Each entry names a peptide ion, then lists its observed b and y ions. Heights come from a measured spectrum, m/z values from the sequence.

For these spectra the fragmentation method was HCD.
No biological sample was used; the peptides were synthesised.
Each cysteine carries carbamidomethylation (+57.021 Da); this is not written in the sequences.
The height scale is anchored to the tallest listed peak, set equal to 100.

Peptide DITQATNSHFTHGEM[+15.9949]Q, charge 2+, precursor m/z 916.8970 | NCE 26
147.08:9 y1
294.11:45 y2
330.17:19 b3
423.15:3 y3
458.22:16 b4
480.18:22 y4
529.26:32 b5
617.23:34 y5
630.31:11 b6
652.77:8 y11^2
677.31:5 b12^2
688.29:19 y12^2
705.82:5 b13^2
718.28:20 y6
752.32:32 y13^2
770.34:40 b14^2
802.84:100 y14^2
831.38:10 b8
843.86:83 b15^2
859.38:15 y15^2
865.35:25 y7
968.44:14 b9
1002.41:20 y8
1089.44:23 y9
1115.51:12 b10
1203.48:20 y10
1216.56:12 b11
1304.53:26 y11
1353.62:11 b12
1375.57:17 y12
1410.64:2 b13
1539.68:1 b14

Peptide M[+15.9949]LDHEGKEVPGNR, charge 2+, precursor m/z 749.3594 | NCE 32
175.12:17 y1
261.13:8 b2
346.18:6 y3
376.15:8 b3
443.24:100 y4
513.21:13 b4
542.30:36 y5
561.79:93 y10^2
619.30:26 y11^2
642.26:19 b5
671.35:36 y6
675.84:11 y12^2
799.44:9 y7
856.46:78 y8
956.41:8 b8
985.51:47 y9
1055.48:22 b9
1122.57:20 y10
1237.59:14 y11
1323.60:8 b12

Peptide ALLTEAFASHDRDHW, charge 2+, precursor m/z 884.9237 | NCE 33
185.13:100 b2
205.10:11 y1
298.21:34 b3
342.16:30 y2
399.26:26 b4
512.22:7 y8^2
528.30:11 b5
599.34:12 b6
613.28:47 y4
621.28:16 y10^2
685.80:13 y11^2
714.35:12 b13^2
728.31:23 y5
736.32:30 y12^2
782.88:15 b14^2
792.86:27 y13^2
849.41:9 y14^2
865.37:32 y6
952.40:72 y7
1023.44:84 y8
1170.51:87 y9
1241.54:72 y10
1370.59:48 y11
1427.69:15 b13
1471.63:48 y12
1584.72:14 y13

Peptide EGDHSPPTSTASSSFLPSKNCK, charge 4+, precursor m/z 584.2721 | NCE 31
147.11:8 y1
307.14:2 y2
312.12:6 b6^2
360.65:7 b7^2
367.19:22 y6^2
411.17:4 b8^2
421.19:5 y3
423.73:3 y7^2
439.16:3 b4
497.26:2 y8^2
505.21:2 b10^2
526.19:8 b5
540.78:7 y9^2
549.28:4 y4
584.29:100 y10^2
623.24:6 b6
627.81:43 y11^2
636.31:7 y5
663.33:26 y12^2
678.33:1 y19^3
713.85:14 y13^2
733.37:76 y6
757.37:16 y14^2
807.89:4 y15^2
821.34:6 b8
846.45:10 y7
908.37:1 b9
993.52:3 y8
1009.42:1 b10
1080.55:2 y9
1167.58:2 y10

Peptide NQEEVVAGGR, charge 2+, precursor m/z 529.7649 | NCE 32
175.12:5 y1
232.14:4 y2
243.11:65 b2
289.16:30 y3
360.20:63 y4
372.15:22 b3
459.27:83 y5
472.74:2 y9^2
501.19:12 b4
558.34:54 y6
600.26:4 b5
687.38:65 y7
770.37:1 b7
816.42:100 y8